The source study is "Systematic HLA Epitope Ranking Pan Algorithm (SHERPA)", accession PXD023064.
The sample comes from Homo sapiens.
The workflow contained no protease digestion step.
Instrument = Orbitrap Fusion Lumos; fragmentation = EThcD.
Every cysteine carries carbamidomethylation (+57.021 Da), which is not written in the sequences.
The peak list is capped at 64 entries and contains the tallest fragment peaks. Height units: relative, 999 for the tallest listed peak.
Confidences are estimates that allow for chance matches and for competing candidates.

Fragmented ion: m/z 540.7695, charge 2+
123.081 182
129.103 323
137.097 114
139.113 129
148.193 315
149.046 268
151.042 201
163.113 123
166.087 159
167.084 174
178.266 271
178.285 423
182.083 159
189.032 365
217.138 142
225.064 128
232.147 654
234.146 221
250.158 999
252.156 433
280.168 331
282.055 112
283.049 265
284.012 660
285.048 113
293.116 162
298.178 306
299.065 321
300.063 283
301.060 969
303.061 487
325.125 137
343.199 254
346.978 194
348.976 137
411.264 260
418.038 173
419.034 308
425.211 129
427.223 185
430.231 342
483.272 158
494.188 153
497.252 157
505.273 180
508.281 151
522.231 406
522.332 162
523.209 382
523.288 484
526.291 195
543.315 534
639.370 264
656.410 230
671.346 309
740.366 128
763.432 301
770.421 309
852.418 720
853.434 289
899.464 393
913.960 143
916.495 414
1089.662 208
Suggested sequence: EVPSILMEY (confident)
Formula: C49H77N9O16S
Calculated monoisotopic mass: 1079.5209 Da
Precursor error: +3.3 ppm
Intensity explained: 27%
Cleavages seen: 7 of 8
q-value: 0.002
From protein: Mitochondrial intermediate peptidase (MIPEP, Q99797)
Protein positions: 524-532
Species: Homo sapiens
Neutral mass: 1079.524 Da
Order not fixed by the main ion series: E1-V2
What each peak is: y1 = 182.083; y2-18 = 293.116; a3 = 298.178; c3 = 343.199; int PSIL = 411.264; c4 = 430.231; b5-18 = 508.281; b5 = 526.291; c5 = 543.315; b6 = 639.370; c6 = 656.410; int PSILME = 671.346; b7 = 770.421; y7 = 852.418; b8 = 899.464; c8 = 916.495